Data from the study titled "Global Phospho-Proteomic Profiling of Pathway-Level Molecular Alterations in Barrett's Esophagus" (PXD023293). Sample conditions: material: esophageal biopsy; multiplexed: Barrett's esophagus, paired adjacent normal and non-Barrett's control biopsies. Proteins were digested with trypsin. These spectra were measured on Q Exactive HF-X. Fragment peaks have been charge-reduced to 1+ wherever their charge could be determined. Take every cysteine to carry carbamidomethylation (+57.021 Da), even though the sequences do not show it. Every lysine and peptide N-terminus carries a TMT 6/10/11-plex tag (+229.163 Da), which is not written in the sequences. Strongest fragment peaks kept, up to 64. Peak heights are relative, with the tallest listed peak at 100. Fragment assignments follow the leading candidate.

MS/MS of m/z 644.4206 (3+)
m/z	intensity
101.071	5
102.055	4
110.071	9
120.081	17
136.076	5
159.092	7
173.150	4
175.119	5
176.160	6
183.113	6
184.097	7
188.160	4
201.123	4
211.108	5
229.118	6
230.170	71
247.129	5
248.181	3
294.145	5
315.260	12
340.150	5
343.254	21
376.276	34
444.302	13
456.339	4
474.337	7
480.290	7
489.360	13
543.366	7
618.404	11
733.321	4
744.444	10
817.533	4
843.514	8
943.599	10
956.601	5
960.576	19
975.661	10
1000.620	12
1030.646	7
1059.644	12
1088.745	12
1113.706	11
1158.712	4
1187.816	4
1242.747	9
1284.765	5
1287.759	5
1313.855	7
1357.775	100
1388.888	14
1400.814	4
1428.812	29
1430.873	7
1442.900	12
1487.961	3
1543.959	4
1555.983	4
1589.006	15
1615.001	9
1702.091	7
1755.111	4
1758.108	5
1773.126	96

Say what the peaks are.
376.276 y1, 489.360 y2, 618.404 y3, 975.661 y4, 1088.745 y5, 1187.816 y6, 1388.888 y8, 1487.961 y9, 1589.006 y10, 343.254 b1, 444.302 b2, 543.366 b3, 744.444 b5, 843.514 b6, 956.601 b7, 1313.855 b8, 1442.900 b9, 1555.983 b10, 315.260 a1, 102.055 Imm-E, 230.170 tag ion

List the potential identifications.
LTVSNVLKEIK (confidence 0.99)